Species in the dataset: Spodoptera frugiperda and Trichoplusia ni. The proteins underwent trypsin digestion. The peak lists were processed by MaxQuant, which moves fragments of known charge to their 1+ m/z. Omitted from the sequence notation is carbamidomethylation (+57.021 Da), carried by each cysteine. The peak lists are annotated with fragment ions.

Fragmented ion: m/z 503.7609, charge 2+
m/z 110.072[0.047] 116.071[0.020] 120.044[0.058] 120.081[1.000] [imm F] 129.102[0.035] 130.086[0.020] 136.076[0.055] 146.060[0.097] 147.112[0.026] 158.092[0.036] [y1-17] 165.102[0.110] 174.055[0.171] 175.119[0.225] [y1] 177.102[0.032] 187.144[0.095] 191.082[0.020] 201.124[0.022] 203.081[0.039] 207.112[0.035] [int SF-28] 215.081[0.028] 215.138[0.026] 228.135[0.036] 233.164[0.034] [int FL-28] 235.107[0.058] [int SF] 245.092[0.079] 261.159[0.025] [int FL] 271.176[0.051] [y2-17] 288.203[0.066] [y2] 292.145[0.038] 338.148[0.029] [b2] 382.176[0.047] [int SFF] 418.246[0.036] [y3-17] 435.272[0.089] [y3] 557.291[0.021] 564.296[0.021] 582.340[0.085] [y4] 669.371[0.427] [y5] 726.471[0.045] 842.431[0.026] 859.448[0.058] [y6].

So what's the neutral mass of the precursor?
Neutral mass: 1005.507 Da; formula: (m/z − 1.00728) × 2.

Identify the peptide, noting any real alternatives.
FW(+3.99)SFFLR
ID confidence: 0.90

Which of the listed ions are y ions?
y1, y2, y3, y4, y5 and y6.